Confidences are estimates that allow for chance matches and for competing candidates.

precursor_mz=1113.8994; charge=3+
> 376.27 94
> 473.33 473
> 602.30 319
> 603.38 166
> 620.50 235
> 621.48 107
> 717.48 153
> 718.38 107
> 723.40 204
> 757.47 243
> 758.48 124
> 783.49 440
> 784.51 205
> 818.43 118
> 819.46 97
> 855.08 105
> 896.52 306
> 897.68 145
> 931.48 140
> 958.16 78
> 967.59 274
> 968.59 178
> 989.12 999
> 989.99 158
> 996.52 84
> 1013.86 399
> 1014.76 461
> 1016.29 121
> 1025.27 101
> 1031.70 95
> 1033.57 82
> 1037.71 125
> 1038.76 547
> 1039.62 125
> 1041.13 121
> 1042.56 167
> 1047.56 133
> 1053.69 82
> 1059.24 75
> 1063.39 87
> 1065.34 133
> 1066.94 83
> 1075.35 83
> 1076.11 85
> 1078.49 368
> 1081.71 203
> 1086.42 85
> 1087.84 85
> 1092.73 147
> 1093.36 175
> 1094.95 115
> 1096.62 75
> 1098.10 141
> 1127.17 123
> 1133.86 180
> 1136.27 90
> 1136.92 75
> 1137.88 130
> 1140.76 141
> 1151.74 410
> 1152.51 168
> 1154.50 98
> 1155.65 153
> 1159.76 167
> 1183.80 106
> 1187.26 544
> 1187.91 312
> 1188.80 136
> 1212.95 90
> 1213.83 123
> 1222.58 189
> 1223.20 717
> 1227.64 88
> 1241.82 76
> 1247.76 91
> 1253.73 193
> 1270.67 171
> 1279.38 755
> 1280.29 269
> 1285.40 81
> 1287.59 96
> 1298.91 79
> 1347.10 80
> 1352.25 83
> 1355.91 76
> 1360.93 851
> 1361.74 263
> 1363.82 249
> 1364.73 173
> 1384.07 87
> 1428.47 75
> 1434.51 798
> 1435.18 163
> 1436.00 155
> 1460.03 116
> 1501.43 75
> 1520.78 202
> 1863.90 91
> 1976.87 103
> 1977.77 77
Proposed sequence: (+229.16)-HLGADGVYLDDLTDM(+15.99)DPEVAALYFPK(+229.16) (0.99)
PTMs: a TMT 6/10/11-plex tag on the N-terminus, oxidation on M15 and a TMT 6/10/11-plex tag on K26
Theoretical neutral mass: 3338.6786 Da
Bond coverage: 14 of 25
Source protein: Phosphatidate phosphatase LPIN1 (LPIN1, Q14693)
Fragment assignments:
y1 376.27
y2 473.33
y3 620.50
y3 M+1 621.48
b5 723.40
y4 783.49
y4 M+1 784.51
y5 896.52
y5 M+1 897.68
b15^2 931.48
y6 967.59
y6 M+1 968.59
b16^2 989.12
b17^2 1037.71
y7 1038.76
y7 M+1 1039.62
b8 1042.56
y17^2 or b18-H2O^2 1093.36
y18-H2O^2 1140.76
b19^2 1151.74
b9 1155.65
b20^2 1187.26
b21-H2O^2 1213.83
b10 1270.67
b22^2 1279.38
b23^2 1360.93
y10 1363.82
y10 M+1 1364.73
b24^2 1434.51
b16 1976.87
b16 M+1 1977.77

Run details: The sample was obtained from Homo sapiens. Conditions of this sample: fraction: 2. The proteins had been digested by trypsin. The measurements used Orbitrap Fusion Lumos as the mass spectrometer and CID for fragmentation. Fragment tolerance: 0.5 m/z.